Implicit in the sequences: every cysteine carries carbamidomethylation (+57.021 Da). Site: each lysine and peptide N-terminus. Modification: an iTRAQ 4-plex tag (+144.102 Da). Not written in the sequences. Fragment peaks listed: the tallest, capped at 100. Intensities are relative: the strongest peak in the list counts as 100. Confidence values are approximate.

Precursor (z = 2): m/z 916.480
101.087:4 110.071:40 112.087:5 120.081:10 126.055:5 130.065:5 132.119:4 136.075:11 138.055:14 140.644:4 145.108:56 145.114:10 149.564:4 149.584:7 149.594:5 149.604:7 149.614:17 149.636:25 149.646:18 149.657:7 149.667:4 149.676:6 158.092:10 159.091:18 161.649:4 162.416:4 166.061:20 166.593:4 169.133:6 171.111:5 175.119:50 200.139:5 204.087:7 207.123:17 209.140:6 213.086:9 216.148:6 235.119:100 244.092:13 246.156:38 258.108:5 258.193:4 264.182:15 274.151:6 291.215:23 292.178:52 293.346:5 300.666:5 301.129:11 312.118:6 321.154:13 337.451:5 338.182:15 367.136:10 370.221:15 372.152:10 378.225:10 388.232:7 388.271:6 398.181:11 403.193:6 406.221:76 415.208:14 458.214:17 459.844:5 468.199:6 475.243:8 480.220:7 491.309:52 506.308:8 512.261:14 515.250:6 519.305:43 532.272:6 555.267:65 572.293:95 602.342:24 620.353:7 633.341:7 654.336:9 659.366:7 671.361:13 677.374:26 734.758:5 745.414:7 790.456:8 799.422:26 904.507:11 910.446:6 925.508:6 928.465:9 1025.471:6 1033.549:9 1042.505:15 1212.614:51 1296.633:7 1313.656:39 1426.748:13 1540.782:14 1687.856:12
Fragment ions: y1 = 175.119; y2 = 338.182; y3 = 475.243; y4 = 572.293; y5 = 671.361; y6 = 799.422; y7 = 928.465; y8 = 1042.505; y10 = 1212.614; y11 = 1313.656; y12 = 1426.748; y13 = 1540.782; b1 = 292.178; b2 = 406.221; b3 = 519.305; b4 = 620.353; b5 = 677.374; b6 = 790.456; b7 = 904.507; b8 = 1033.549; y1-NH3 = 158.092; y2-NH3 = 321.154; y3-NH3 = 458.214; y4-NH3 = 555.267; y5-NH3 = 654.336; y7-H2O = 910.446; y8-NH3 = 1025.471; y11-NH3 = 1296.633; b4-H2O = 602.342; b5-H2O = 659.366; a1 = 264.182; a2 = 378.225; a3 = 491.309; GL internal = 171.111; PH-CO internal = 207.123; PH internal = 235.119; NE internal = 244.092; EQ internal = 258.108; HY internal = 301.129; NEQ internal = 372.152; PHY internal = 398.181; imm. H = 110.071; imm. R-NH3 = 112.087; imm. F = 120.081; imm. Y = 136.075; whole tag = 145.108
Candidate sequences:
1. FNLTGLNEQVPHYR: 99%
Mods: only the fixed ones
Molecular formula: C80[13C]3H126N23[15N]O23
Theoretical neutral mass: 1830.9499 Da
Explained intensity: 70%
Bonds covered: 13 of 13
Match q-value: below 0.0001
Neutral mass: 1830.945 Da
Order not shown by the fragments: none

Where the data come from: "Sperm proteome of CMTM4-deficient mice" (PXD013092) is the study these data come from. In terms of species, the sample is from Mus musculus. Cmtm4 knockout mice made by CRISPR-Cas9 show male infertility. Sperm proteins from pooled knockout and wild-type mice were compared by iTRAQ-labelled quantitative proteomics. Experimental condition: material: sperm; itraq mix: Cmtm4 knockout and wild type. Digestion was done with trypsin. Instrument = Q Exactive.